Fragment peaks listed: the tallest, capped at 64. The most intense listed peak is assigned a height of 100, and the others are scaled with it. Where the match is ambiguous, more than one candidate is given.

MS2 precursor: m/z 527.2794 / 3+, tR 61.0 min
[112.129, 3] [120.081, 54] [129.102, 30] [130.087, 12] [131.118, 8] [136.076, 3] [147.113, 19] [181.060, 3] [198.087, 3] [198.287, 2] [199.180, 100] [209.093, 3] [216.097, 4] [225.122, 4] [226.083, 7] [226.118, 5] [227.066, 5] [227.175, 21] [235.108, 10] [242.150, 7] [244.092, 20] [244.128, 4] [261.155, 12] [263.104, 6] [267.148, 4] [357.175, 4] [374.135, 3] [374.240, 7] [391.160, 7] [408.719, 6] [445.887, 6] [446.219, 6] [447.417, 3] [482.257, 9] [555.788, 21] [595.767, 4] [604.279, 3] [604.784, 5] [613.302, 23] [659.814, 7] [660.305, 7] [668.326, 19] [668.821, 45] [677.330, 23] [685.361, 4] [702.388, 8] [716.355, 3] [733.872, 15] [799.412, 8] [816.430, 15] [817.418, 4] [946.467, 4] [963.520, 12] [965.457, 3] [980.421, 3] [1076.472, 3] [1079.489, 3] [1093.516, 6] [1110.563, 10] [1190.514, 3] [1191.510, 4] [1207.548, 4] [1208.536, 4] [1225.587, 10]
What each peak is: 147.113 = y1 +K, 261.155 = y2 +N, 374.240 = y3 +L, 702.388 = y6 +GRD, 816.430 = y7 +N, 408.719 = y7²⁺, 482.257 = y8²⁺ +F, 1110.563 = y9 +F, 555.788 = y9²⁺, 1225.587 = y10 +D, 613.302 = y10²⁺, 677.330 = y11²⁺ +Q, 733.872 = y12²⁺ +L, 227.175 = b2 +LL, 129.102 = y1-H2O, 130.087 = y1-NH3, 244.128 = y2-NH3, 685.361 = y6-NH3, 799.412 = y7-NH3, 946.467 = y8-NH3, 604.784 = y10-NH3²⁺, 668.326 = y11-H2O²⁺, 668.821 = y11-NH3²⁺, 199.180 = a2, 216.097 = int(QD-CO), 235.108 = int(DF-CO), 242.150 = int(LQ), 244.092 = int(QD), 263.104 = int(DF), 357.175 = int(LQD), 391.160 = int(QDF), 120.081 = immonium F
Call: LLQDFFNGRDLNK
Reliability: 99%
Modified residues: none
Theoretical neutral mass: 1578.8154 Da
Mass error: +0.6 ppm
From protein: Heat shock 70 kDa protein 1A (HSPA1A, P0DMV8)
Protein positions: 349-361
Organism: Homo sapiens
Measured neutral mass: 1578.816 Da
Residues the ladder does not order: G8-D10

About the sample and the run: Sampled organism(s): Homo sapiens. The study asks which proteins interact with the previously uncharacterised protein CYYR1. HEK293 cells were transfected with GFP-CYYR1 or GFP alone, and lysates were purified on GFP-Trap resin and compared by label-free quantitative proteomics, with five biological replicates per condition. Sample details: strain: HEK293; material: cell lysate; extract: GFP-Trap affinity pull-down. Digestion protease: trypsin. Data were collected with HCD fragmentation on Q Exactive HF-X.